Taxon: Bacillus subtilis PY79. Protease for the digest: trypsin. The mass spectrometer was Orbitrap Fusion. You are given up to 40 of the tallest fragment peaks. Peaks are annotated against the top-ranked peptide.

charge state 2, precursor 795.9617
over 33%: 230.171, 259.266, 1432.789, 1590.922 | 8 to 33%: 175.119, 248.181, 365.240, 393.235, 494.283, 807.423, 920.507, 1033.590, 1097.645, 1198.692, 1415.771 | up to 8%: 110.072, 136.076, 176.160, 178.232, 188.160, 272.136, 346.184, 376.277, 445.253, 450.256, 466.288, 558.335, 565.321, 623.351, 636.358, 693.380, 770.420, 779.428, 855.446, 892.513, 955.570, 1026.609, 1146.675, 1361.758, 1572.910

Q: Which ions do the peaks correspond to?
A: {"136.076": "imm(Y)", "175.119": "y(1)", "230.171": "whole tag", "272.136": "y(2)-NH3", "346.184": "y(3)", "365.240": "a(1)", "393.235": "b(1)", "445.253": "y(4)", "466.288": "a(2)", "494.283": "b(2)", "558.335": "y(5)", "565.321": "b(3)", "636.358": "b(4)", "693.380": "b(5)", "779.428": "a(6)", "807.423": "b(6)", "892.513": "a(7)", "920.507": "b(7)", "955.570": "y(9)", "1026.609": "y(10)", "1033.590": "b(8)", "1097.645": "y(11)", "1146.675": "b(9)", "1198.692": "y(12)", "1590.922": "precursor"}

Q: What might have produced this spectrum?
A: {"(+229.16)-YTAAGNLLIVGNR": "99%"}